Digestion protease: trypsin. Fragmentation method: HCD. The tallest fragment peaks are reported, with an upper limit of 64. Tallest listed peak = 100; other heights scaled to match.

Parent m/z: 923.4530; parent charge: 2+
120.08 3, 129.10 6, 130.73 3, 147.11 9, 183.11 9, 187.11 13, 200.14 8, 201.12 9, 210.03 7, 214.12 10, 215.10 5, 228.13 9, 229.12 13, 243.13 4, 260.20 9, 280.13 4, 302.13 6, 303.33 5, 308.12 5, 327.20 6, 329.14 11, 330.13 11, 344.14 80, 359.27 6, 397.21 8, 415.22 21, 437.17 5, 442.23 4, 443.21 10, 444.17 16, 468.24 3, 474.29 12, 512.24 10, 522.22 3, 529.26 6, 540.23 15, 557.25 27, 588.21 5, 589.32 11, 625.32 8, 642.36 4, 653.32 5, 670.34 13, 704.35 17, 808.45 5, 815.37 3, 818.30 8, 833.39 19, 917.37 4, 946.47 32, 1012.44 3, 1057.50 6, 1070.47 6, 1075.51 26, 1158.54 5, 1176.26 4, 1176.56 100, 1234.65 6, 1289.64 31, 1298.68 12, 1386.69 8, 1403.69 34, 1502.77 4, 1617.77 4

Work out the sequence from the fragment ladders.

With m/z 923.4530 and charge 2+, the precursor has a neutral mass of 1844.891 Da.

y series, read from the C-terminus, starting from water plus a proton (19.018):
y1 147.11: +128.09 = K
y2 260.20: +113.09 = L/I
y3 359.27: +99.07 = V
y4 474.29: +115.02 = D
y5 589.32: +115.03 = D
y6 704.35: +115.03 = D
y7 833.39: +129.04 = E
y8 946.47: +113.08 = L/I
y9 1075.51: +129.04 = E
y10 1176.56: +101.05 = T
y11 1289.64: +113.08 = L/I
y12 1403.69: +114.05 = N
y13 1502.77: +99.08 = V
Spacing between the final y ion and MH+: 343.13 = a gap, not read here

b series from the N-terminal end, starting value H+ (1.007):
b2 229.12: +228.11 = perhaps D + L/I, or E + V, or M + P (order unknown)
b3 344.14: +115.02 = D
b4 443.21: +99.07 = V
b5 557.25: +114.04 = N
b6 670.34: +113.09 = L/I

Partial sequence: <gap 228.11>DVNLTELEDDDVLK. L stands for leucine or isoleucine, which have the same mass.

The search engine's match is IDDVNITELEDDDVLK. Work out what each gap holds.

ID accounts for the 228.11 gap (calc. 228.111).
Total: 1844.889 Da calculated, 1844.891 Da from the precursor.

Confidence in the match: near certain
Assignments: 129.10 [y1-H2O] | 147.11 [y1] | 187.11 [int. DV-CO] | 200.14 [int. NI-CO] | 201.12 [a2] | 214.12 [int. VN] | 215.10 [int. DV] | 228.13 [int. NI] | 229.12 [b2] | 243.13 [int. EL] | 260.20 [y2] | 327.20 [int. VNI] | 329.14 [int. DVN] | 330.13 [int. DDV] | 344.14 [b3] | 359.27 [y3] | 415.22 [a4] | 442.23 [int. DVNI] | 443.21 [b4] | 474.29 [y4] | 529.26 [y9-H2O^2] | 540.23 [b5-NH3] | 557.25 [b5] | 589.32 [y5] | 653.32 [b6-NH3] | 670.34 [b6] | 704.35 [y6] | 815.37 [y7-H2O] | 833.39 [y7] | 946.47 [y8] | 1057.50 [y9-H2O] | 1075.51 [y9] | 1158.54 [y10-H2O] | 1176.56 [y10] | 1289.64 [y11] | 1403.69 [y12] | 1502.77 [y13]